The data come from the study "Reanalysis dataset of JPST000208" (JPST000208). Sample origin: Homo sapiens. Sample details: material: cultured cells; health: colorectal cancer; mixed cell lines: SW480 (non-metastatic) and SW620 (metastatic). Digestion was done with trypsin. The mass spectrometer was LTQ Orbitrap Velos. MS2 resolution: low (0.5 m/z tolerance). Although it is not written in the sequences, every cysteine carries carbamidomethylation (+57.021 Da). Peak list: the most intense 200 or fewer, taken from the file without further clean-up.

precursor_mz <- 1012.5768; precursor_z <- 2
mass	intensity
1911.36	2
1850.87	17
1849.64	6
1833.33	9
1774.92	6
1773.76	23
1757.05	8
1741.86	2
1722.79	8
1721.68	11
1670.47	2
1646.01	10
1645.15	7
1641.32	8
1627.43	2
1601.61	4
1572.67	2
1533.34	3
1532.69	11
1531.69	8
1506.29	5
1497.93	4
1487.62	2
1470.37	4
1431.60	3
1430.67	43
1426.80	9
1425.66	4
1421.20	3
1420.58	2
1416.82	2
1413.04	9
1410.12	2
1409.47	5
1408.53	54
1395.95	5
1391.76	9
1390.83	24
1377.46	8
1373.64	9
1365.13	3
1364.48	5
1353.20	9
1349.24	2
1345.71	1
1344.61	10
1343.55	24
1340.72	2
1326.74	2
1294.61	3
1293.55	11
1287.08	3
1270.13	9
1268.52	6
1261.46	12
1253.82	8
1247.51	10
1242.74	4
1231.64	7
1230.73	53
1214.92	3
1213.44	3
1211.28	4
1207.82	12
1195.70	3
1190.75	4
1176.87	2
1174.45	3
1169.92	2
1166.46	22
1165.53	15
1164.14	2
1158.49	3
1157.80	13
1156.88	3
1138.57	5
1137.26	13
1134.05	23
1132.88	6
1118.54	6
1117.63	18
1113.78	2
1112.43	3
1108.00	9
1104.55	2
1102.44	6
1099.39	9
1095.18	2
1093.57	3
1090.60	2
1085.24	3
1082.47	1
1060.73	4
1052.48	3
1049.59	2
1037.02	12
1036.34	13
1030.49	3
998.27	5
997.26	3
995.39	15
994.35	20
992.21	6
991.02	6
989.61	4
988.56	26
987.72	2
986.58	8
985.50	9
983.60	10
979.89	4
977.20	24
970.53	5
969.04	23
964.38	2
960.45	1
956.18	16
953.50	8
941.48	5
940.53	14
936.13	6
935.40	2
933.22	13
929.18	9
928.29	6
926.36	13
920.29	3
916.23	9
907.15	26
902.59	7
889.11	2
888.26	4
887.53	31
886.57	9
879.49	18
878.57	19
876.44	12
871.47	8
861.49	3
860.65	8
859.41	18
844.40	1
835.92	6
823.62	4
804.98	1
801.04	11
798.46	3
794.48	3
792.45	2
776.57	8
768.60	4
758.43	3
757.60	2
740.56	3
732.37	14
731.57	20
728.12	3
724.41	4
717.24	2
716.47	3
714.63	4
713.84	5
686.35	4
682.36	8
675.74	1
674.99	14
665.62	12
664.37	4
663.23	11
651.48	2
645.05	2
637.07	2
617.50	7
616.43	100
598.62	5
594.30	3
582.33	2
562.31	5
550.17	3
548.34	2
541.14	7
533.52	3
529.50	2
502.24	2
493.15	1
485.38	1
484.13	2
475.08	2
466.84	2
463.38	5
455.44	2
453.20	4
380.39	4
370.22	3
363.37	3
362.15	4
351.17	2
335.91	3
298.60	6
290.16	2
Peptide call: LHELTSLLEEKDSLIKR
Posterior probability: 99%
Chemical formula: C89H154N24O29; Mass error: +3.8 ppm; Explained intensity: 36%; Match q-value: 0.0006
Fragment assignments:
m/z 616.43: y5
m/z 1408.53: b12
m/z 1230.73: y10
m/z 1430.67: y12
m/z 887.53: y15^2
m/z 988.56: y8
m/z 1343.55: y11
m/z 1773.76: y15
m/z 731.57: y6
m/z 859.41: y7
m/z 1117.63: y9
m/z 956.18: y16^2
m/z 1165.53: b10
m/z 1036.34: b9
m/z 663.23: b6-18
m/z 1293.55: b11
m/z 1721.68: b15
m/z 1344.61: y11 iso1
m/z 1722.79: b15 iso1
m/z 1531.69: y13
m/z 617.50: y5 iso1
m/z 1231.64: y10 iso1
m/z 1774.92: y15 iso1
m/z 1118.54: y9 iso1
m/z 1409.47: b12 iso1
m/z 970.53: y8-18
m/z 362.15: b3-18
m/z 989.61: y8 iso1
m/z 664.37: b6-18 iso1
m/z 594.30: b5
m/z 794.48: b7
m/z 1431.60: y12 iso1
m/z 1294.61: b11 iso1
m/z 475.08: b4-18
m/z 1326.74: y11-17